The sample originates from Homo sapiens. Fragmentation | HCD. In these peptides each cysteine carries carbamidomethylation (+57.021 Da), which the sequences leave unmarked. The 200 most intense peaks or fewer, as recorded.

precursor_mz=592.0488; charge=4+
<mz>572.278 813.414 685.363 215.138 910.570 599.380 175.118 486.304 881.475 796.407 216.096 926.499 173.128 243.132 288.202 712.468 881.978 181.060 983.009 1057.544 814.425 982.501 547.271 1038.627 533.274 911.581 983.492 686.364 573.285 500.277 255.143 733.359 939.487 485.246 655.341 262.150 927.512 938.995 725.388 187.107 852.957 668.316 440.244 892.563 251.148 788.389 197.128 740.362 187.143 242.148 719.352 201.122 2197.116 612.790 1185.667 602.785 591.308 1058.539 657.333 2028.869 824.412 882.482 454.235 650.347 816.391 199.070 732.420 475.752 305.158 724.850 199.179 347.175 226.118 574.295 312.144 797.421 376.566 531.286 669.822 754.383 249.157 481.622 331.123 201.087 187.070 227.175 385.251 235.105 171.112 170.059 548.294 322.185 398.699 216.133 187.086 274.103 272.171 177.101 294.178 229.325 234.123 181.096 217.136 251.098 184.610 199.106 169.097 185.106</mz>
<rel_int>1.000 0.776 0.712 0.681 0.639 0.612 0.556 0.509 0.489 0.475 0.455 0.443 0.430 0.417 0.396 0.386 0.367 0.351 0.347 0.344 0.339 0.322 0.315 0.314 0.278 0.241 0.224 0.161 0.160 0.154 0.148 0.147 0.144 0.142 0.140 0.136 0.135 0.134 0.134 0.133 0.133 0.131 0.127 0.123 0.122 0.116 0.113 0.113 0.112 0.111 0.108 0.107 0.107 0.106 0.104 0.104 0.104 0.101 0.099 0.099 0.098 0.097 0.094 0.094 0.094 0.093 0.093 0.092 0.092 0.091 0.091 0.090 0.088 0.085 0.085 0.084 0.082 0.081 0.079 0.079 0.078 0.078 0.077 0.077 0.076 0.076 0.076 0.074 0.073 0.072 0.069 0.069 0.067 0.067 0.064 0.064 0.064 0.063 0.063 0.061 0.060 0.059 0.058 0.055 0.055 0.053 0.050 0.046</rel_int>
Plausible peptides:
- SQDASDGLQRLHMLQISYFR (99%)
Calculated monoisotopic mass: 2364.1645 Da | Bonds covered: 15 of 19 | Protein: Endothelial protein C receptor (PROCR, Q9UNN8) | Taxon: Homo sapiens | Residues whose order the peaks leave open: S1-Q2, Q9-H12
Explained peaks: y1 at 175.118 | b2-NH3 at 199.070 | b2 at 216.096 | int(DAS) at 274.103 | y2-NH3 at 305.158 | y2 at 322.185 | b3 at 331.123 | y6-NH3++ at 398.699 | y3 at 485.246 | y12+++ at 531.286 | y4 at 572.278 | y4 isotope at 573.285 | y16+++ at 655.341 | y5 at 685.363 | y5 isotope at 686.364 | y6 at 813.414 | y13++ at 852.957 | y14++ at 881.475 | y14++ isotope at 881.978 | y14++ 2nd isotope at 882.482 | y7 at 926.499 | y15++ at 938.995 | y16++ at 982.501 | y16++ isotope at 983.009 | y8 at 1057.544 | y8 isotope at 1058.539
Probably co-isolated: LEMSKFQPTLLTLPR, charge 3, m/z 592.00; its peaks: b2 at 243.132 | y2 at 272.171 | y3 at 385.251 | y4 at 486.304 | y5 at 599.380 | y6 at 712.468 | y8 at 910.570 | y9 at 1038.627